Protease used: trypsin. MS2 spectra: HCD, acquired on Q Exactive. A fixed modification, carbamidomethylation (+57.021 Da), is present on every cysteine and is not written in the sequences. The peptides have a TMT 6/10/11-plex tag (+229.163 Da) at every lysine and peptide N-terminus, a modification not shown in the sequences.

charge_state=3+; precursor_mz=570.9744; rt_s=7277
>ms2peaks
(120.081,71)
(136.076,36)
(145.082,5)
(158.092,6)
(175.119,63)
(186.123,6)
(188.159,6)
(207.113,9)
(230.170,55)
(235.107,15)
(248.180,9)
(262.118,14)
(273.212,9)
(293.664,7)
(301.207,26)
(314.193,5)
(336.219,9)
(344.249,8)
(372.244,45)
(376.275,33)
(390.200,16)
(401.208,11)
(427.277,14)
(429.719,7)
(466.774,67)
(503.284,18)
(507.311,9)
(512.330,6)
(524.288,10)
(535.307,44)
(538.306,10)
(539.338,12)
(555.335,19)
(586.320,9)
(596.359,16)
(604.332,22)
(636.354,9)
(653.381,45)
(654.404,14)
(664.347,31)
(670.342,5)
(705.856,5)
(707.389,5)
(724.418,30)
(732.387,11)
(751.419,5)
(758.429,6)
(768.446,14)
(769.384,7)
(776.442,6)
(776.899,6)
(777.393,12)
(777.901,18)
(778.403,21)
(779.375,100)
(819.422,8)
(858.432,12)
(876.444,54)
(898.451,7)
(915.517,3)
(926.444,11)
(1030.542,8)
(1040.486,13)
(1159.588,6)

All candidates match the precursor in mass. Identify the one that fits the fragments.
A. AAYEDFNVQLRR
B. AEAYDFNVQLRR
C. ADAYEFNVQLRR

Selected: A, AAYEDFNVQLRR. How many b and y ions match? 13 for A, 10 for B and 8 for C.

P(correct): 99%
Matched peaks:
Imm-F 120.081
Imm-Y 136.076
y1-17 158.092
y1 175.119
internal AY-28 207.113
tag ion 230.170
internal AY 235.107
internal FN 262.118
a1 273.212
b1 301.207
y2-17 314.193
y5^2 336.219
a2 344.249
b2 372.244
y3-17 427.277
y7^2 466.774
a3 507.311
y8^2 524.288
b3 535.307
y4-17 555.335
a4 636.354
y5-17 654.404
b4 664.347
y10^2 670.342
y11^2 705.856
y6-17 768.446
b5 779.375
a6 898.451
y7-17 915.517
b6 926.444
y8-17 1030.542
b7 1040.486
y9-17 1159.588